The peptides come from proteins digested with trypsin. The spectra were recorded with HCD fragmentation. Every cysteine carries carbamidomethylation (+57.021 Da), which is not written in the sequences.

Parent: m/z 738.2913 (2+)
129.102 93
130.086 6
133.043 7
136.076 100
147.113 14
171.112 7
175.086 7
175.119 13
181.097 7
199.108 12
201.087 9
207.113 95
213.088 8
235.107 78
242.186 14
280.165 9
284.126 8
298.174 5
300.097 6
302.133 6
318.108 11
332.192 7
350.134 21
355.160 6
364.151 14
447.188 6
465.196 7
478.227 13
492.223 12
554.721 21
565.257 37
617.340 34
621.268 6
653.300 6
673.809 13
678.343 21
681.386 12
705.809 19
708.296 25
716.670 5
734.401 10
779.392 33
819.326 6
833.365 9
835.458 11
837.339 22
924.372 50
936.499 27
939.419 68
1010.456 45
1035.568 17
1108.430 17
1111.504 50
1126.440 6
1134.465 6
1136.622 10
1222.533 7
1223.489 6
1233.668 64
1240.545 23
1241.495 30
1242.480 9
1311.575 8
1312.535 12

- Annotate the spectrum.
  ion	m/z
y1-H2O	129.102
y1-NH3	130.086
imm C(cam)	133.043
imm Y	136.076
y1	147.113
a2	207.113
b2	235.107
y3	332.192
b3	350.134
y4	492.223
y9-H2O++	554.721
y5	621.268
y6	708.296
y7-H2O	819.326
y7	837.339
y8	924.372
y9-H2O	1108.430
y9	1126.440

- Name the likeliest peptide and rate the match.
  * YADW[Oxidation]SESECNAK, strong

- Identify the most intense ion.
  m/z 136.076 is assigned as imm Y, that is, the immonium ion of tyrosine.

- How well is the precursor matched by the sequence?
  The theoretical value, m/z 738.2908, yields a relative error of +0.7 ppm.

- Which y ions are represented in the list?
  y1, y3, y4, y5, y6, y7, y8 and y9.

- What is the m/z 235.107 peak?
  The peak at m/z 235.107 is the ion b2, which here means the first 2 residues (YA), charge 1+.